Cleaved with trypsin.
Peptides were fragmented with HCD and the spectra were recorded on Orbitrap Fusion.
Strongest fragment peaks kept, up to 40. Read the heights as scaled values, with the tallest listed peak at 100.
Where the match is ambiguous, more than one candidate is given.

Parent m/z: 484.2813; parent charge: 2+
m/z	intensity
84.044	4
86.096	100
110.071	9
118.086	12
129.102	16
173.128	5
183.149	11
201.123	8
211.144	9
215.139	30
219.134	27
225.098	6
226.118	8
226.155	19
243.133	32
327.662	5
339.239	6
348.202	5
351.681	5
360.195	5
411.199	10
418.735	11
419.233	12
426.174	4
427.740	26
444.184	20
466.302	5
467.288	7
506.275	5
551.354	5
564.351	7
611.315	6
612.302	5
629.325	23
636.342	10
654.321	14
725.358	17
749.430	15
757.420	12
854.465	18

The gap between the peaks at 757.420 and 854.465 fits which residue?
Observed 97.045, residue mass 97.053, matched to proline (P).

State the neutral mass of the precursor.
The value is 966.548 Da, the product of (m/z − 1.00728) and 2.

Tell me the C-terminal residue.
Valine, V.

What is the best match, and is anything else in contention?
LPKPQGQTV
Conf.: 0.99

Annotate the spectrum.
84.04  imm Q-NH3
86.10  imm L/I
118.09  y1
183.15  a2
201.12  y2-H2O
211.14  b2
219.13  y2
226.12  PQ internal
226.16  PK internal
339.24  b3
411.20  PQGQ internal
418.74  y8-H2O(2+)
419.23  y8-H2O(2+)+i
427.74  y8(2+)
564.35  b5
611.32  y6-H2O
612.30  y6-NH3
629.33  y6
636.34  PKPQGQ internal
749.43  b7
757.42  y7
854.47  y8

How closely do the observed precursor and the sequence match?
The m/z calculates to 484.2822, so the error is -1.8 ppm.

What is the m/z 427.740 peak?
The peak at m/z 427.740 comes from y8(2+), that is, the last 8 residues (PKPQGQTV), charge 2+.

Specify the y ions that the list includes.
y1, y2, y6, y7 and y8.

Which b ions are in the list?
b2, b3, b5 and b7.